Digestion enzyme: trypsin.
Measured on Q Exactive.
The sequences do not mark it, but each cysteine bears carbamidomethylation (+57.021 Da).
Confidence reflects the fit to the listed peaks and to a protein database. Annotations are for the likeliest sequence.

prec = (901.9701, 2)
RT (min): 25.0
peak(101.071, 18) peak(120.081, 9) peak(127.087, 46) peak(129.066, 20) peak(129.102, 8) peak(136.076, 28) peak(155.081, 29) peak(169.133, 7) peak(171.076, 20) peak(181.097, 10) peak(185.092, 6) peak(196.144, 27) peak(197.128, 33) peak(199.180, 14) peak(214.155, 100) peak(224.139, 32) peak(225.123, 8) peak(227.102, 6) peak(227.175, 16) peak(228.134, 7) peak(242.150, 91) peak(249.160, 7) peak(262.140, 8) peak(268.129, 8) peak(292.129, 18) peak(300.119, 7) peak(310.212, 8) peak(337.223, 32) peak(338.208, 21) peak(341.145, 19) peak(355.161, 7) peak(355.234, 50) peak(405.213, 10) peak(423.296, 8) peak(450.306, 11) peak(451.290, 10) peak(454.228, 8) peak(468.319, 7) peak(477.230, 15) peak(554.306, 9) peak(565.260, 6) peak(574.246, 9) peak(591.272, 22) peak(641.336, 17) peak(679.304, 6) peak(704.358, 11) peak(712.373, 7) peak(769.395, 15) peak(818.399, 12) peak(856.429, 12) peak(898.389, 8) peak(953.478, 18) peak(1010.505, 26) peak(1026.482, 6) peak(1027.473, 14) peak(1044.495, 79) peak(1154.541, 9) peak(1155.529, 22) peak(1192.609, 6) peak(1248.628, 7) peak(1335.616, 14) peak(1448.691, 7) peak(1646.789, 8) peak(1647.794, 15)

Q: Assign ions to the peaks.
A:
ion	m/z
y2	262.140
y4	477.230
y5	591.272
y6	704.358
y7	818.399
y9	1044.495
y11	1335.616
y12	1448.691
b2	242.150
b3	355.234
b4	468.319
y1-H2O	129.102
y5-NH3	574.246
y9-H2O	1026.482
y9-NH3	1027.473
y10-H2O	1154.541
y10-NH3	1155.529
b2-H2O	224.139
b2-NH3	225.123
b3-H2O	337.223
b3-NH3	338.208
b4-H2O	450.306
b4-NH3	451.290
a1	101.071
a2	214.155
II-CO internal	199.180
PE internal	227.102
II internal	227.175
NL internal	228.134
YQ internal	292.129
PEN internal	341.145
QPE internal	355.161
IYQ internal	405.213
PENL internal	454.228
Imm-Y	136.076

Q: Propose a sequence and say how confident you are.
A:
  QIIIYQPENLNSQDK (0.99)

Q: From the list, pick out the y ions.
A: y2, y4, y5, y6, y7, y9, y11 and y12.

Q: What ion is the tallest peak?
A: m/z 214.155 represents a2, namely the first 2 residues (QI), charge 1+, minus CO.

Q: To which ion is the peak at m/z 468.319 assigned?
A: That's b4 at m/z 468.319, in other words the first 4 residues (QIII), charge 1+.

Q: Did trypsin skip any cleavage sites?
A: No, none.